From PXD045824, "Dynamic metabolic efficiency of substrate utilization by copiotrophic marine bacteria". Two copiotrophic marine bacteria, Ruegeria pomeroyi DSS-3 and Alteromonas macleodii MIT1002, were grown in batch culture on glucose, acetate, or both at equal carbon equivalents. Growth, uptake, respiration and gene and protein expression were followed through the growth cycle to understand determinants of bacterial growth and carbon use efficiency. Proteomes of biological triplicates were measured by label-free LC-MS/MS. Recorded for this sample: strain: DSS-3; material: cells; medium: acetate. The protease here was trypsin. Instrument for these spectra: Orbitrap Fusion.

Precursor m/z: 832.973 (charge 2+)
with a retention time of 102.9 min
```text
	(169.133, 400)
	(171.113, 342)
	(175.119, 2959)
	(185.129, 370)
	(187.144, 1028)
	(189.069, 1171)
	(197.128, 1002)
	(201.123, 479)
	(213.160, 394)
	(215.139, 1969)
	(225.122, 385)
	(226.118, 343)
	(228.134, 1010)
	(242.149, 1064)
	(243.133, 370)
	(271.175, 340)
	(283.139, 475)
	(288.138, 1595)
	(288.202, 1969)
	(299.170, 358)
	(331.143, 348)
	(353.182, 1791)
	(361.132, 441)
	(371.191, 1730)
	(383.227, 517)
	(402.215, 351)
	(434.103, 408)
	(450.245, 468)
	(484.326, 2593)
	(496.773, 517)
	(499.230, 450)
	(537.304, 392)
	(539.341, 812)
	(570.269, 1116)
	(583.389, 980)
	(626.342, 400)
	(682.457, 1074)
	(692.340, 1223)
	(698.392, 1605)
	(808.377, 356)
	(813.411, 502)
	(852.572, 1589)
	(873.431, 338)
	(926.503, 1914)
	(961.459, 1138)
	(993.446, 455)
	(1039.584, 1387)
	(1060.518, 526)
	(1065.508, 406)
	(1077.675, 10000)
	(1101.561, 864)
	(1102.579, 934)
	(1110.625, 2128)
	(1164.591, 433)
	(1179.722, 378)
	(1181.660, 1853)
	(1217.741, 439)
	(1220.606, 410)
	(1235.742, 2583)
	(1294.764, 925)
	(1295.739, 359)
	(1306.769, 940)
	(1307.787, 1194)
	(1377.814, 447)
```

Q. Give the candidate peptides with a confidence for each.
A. ELQLAALLDNPRPSK
Probability: 99%

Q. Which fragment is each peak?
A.
  1110.625 y10
  215.139 a2
  926.503 y8
  1181.660 y11
  353.182 b3-H2O
  371.191 b3
  698.392 y6
  1039.584 y9
  813.411 y7
  537.304 b5-H2O
  225.122 b2-H2O
  243.133 b2

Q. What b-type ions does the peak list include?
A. b2 and b3.

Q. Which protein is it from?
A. Capsular polysaccharide export inner-membrane protein, BexC/CtrB/KpsE family (kpsE, Q5LUV4, Ruegeria pomeroyi), residues 254 to 268.

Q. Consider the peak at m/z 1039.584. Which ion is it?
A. m/z 1039.584 is due to y9, that is, the last 9 residues (LLDNPRPSK), charge 1+.

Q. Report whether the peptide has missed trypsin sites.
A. Missed cleavages: none.